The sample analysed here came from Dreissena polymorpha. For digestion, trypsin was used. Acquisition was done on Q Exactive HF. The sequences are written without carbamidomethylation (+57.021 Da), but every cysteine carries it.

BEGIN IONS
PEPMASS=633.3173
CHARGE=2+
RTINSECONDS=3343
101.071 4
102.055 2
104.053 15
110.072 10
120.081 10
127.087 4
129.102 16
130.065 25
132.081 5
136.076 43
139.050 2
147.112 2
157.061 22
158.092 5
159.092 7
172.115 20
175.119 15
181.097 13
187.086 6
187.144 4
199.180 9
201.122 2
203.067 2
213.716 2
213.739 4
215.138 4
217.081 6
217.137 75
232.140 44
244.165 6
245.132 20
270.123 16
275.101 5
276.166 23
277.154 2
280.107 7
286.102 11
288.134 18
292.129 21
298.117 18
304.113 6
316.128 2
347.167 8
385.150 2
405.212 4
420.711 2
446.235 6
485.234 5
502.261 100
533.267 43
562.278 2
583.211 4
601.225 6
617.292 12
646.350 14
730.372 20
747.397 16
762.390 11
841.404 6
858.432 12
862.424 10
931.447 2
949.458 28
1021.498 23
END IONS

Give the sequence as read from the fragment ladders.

Precursor m/z 633.3173 at 2+ works out to 1264.620 Da neutral mass.

Stepping through the y ions from the C-terminus, beginning from water plus a proton (19.018):
y1 175.119: +156.101 = R
y2 276.166: +101.047 = T
y3 405.212: +129.046 = E
y4 502.261: +97.049 = P
y5 617.292: +115.031 = D
y6 730.372: +113.080 = L/I
y7 858.432: +128.060 = Q
y8 1021.498: +163.066 = Y
Difference between MH+ and the last y ion: 244.13 = a mass that would fit F + P, or L/I + M

These singly charged ions give only part of the sequence: [gap 244.13]YQLDPETR. L stands for leucine or isoleucine, which have the same mass.

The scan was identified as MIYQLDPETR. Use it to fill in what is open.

- MI: calculated 244.125, observed 244.13
Calculated mass 1264.612 Da; observed 1264.620 Da.

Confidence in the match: strong, 90%
Fragment assignments:
imm Q: 101.071
imm E: 102.055
imm M: 104.053
imm Y: 136.076
y1-NH3: 158.092
y1: 175.119
a2: 217.137
b2: 245.132
y2: 276.166
IY internal: 277.154
YQ internal: 292.129
y3: 405.212
y7-H2O^2+: 420.711
y4-NH3: 485.234
y4: 502.261
y5: 617.292
y6: 730.372
y7-NH3: 841.404
y7: 858.432
y8: 1021.498
Probably co-isolated: EWSDTISVDGR/2 at m/z 632.79, with y2 232.140, b2 316.128, y3 347.167, y4 446.235, y5 533.267, y6 646.350, y7 747.397, y8 862.424, y9 949.458